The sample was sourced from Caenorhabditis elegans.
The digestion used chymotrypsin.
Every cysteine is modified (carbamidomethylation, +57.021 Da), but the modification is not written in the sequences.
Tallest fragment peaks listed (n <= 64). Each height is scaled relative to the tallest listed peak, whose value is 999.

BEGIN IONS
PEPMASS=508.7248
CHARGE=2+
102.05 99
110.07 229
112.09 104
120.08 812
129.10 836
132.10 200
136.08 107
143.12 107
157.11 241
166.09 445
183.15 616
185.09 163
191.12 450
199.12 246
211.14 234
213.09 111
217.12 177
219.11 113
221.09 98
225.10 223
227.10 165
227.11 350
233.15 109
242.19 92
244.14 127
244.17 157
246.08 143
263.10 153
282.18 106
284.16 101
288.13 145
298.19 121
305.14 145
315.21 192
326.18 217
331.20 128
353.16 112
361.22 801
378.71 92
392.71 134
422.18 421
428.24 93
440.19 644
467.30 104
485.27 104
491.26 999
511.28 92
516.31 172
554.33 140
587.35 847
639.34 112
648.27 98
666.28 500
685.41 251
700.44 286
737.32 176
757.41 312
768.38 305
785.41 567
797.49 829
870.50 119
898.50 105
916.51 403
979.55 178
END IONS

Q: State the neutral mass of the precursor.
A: Take the m/z, subtract 1.00728, multiply what remains by 2, and you get 1015.435 Da.

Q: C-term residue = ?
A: F, that is, phenylalanine.

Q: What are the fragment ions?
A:
  166.09 y1 +F
  225.10 b2 +HS
  353.16 b3 +Q
  440.19 b4 +S
  666.28 b6 +PE
  737.32 b7 +A
  263.10 y2-NH3
  422.18 b4-H2O
  648.27 b6-H2O
  102.05 imm E
  110.07 imm H
  120.08 imm F

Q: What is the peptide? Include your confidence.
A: HSQSPEANF [0.99]

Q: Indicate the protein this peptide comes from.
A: 2-oxoisovalerate dehydrogenase subunit beta, mitochondrial (bckd-1b, Q93619), residues 170 to 178.

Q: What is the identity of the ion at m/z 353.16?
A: Peak m/z 353.16 -> b3: the first 3 residues (HSQ), charge 1+.